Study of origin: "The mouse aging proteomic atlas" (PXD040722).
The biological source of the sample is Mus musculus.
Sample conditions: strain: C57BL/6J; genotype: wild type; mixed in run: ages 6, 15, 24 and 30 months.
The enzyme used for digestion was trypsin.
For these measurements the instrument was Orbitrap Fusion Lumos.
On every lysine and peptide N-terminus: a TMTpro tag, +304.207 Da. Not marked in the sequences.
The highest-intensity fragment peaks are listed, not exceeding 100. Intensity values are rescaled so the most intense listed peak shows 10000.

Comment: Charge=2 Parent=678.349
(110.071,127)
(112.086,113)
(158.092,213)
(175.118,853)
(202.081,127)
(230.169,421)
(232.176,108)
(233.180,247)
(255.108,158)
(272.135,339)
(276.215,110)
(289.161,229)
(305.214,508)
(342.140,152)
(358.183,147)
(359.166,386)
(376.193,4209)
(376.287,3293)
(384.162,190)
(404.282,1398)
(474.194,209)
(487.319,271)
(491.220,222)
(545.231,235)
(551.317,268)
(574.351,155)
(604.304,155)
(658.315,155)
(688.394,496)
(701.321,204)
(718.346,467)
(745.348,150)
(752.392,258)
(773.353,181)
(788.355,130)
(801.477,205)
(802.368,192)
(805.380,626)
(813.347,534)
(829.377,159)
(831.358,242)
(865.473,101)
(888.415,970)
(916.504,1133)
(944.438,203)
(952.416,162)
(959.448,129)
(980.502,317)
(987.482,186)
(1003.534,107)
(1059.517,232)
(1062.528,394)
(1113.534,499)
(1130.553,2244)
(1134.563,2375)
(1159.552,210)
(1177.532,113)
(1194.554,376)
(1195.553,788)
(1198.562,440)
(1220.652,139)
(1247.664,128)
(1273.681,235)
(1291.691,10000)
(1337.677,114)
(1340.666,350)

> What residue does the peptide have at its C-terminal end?
Residue: arginine (R).

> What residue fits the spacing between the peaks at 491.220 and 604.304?
Peak-to-peak difference 113.084; matches leucine or isoleucine (L/I), residue mass 113.084.

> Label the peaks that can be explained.
112.086: R-NH3 immonium; 158.092: y1-NH3; 175.118: y1; 272.135: y2-NH3; 289.161: y2; 305.214: whole tag; 358.183: y3-H2O; 359.166: y3-NH3; 376.193: y3; 376.287: a1; 404.282: b1; 474.194: y4-NH3; 487.319: b2-CH4SO; 491.220: y4; 551.317: b2; 574.351: b3-CH4SO; 604.304: y5; 688.394: b4-CH4SO; 701.321: y6-NH3; 718.346: y6; 752.392: b4; 788.355: y7-NH3; 801.477: b5-CH4SO; 805.380: y7; 865.473: b5; 888.415: y8-CH4SO; 916.504: b6-CH4SO; 952.416: y8; 980.502: b6; 1003.534: b7-CH4SO

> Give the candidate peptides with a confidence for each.
VM[+15.9949]SNLDSNR, 99%

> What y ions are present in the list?
y1, y2, y3, y4, y5, y6, y7 and y8.

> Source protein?
Protein S100-A4 (S100a4, P07091), residues 58 to 66.